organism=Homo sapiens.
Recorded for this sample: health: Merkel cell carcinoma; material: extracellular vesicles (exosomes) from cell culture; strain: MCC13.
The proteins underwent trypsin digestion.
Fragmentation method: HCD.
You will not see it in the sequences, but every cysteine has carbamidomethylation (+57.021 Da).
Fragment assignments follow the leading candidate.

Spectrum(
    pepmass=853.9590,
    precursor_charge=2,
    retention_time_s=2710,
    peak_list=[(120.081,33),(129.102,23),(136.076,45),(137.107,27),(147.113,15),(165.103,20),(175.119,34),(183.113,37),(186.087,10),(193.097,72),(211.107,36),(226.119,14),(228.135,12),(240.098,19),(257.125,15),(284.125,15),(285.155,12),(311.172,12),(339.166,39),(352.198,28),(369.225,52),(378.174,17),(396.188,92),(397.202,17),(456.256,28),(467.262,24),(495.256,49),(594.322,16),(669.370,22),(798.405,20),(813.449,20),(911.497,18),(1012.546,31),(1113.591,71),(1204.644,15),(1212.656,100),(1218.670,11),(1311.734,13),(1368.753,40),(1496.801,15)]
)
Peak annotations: 175.119 [y1], 183.113 [a2], 186.087 [int(QG)], 193.097 [b2-H2O], 211.107 [b2], 257.125 [int(AQG)], 285.155 [int(QGV)], 311.172 [a3], 339.166 [b3], 352.198 [y3-NH3], 369.225 [y3], 378.174 [b4-H2O], 396.188 [b4], 456.256 [y4], 467.262 [a5], 495.256 [b5], 594.322 [b6], 669.370 [y6], 798.405 [y7], 911.497 [y8], 1012.546 [y9], 1113.591 [y10], 1212.656 [y11], 1311.734 [y12], 1368.753 [y13], 1496.801 [y14]
Match: [+42.0106]-PAQGVVTTLENVSPPR (firm, 99%)
Theoretical neutral mass: 1705.8999 Da
Explained intensity: 76%
Backbone bonds with an ion: 12 of 15
Source protein: Fibronectin (FN1, P02751)
Neutral mass: 1705.903 Da